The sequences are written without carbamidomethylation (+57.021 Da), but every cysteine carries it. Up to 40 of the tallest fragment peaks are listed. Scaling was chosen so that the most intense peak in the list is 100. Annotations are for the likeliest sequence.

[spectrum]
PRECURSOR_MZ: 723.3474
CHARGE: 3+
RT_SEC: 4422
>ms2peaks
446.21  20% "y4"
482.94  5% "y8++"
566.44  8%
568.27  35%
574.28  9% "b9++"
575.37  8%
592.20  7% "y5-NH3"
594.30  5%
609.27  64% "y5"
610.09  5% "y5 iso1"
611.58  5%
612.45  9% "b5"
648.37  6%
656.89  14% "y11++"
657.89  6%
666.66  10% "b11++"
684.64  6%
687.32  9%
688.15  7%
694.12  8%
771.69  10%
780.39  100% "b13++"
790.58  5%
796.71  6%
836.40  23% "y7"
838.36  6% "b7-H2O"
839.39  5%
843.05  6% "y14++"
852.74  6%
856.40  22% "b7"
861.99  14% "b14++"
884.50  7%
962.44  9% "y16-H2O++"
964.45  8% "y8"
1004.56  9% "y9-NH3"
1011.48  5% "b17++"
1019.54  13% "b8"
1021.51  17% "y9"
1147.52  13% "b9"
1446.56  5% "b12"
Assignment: LLEQQDEYQGQNIYGNQK (0.99)
PTMs: none; Molecular formula: C93H142N26O34; Theoretical neutral mass: 2167.0182 Da; Matched intensity: 73%; Bond coverage: 11 of 17; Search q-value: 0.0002; Protein match: Fat-body protein 1 (Fbp1, Q04691); Location: 332-349; Protein's organism: Drosophila melanogaster; Precursor neutral mass: 2167.020 Da; Order taken from the database: L1-Q4, D6-E7, G15-Q17

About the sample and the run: Taxon: Drosophila melanogaster. Recorded for this sample: material: whole larvae; genotype: act-Gal4, Gal80ts > UAS-Ihog-RFP; treatment: RFP-Trap pull-down of Ihog-RFP; time: 18 h transgene expression; extract: RFP-Trap immunoprecipitate. The enzyme used for digestion was trypsin. MS/MS on LTQ Orbitrap Velos, fragmentation by CID. The fragment scans are low resolution (about ±0.5 m/z).